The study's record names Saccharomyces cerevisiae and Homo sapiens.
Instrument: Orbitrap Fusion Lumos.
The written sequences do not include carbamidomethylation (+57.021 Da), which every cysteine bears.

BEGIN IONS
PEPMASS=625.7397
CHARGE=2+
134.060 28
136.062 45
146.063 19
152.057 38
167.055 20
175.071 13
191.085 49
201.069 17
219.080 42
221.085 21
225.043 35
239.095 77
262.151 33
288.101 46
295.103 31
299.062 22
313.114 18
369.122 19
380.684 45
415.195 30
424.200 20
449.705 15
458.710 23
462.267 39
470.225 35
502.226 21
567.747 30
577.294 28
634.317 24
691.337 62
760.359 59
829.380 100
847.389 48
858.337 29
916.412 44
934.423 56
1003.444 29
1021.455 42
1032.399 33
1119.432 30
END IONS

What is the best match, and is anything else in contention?
1) MSSSS[+79.9663]GGDSISR	almost certain, 99%

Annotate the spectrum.
internal SS (175.071), a2 (191.085), b2-H2O (201.069), b2 (219.080), y2 (262.151), b3-H2O (288.101), y8-H3PO4++ (380.684), y9-H3PO4++ (424.200), y4 (462.267), y5 (577.294), y6 (634.317), y7 (691.337), y8-H3PO4 (760.359), y9-H3PO4 (847.389), y8 (858.337), y10-H3PO4 (934.423), y11-H3PO4 (1021.455), y10 (1032.399), y11 (1119.432)

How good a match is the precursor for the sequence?
Error in ppm: +0.2 (calculated m/z 625.7396).

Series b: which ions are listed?
b2.

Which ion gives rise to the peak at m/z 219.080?
The peak at m/z 219.080 is b2: the first 2 residues (MS), charge 1+.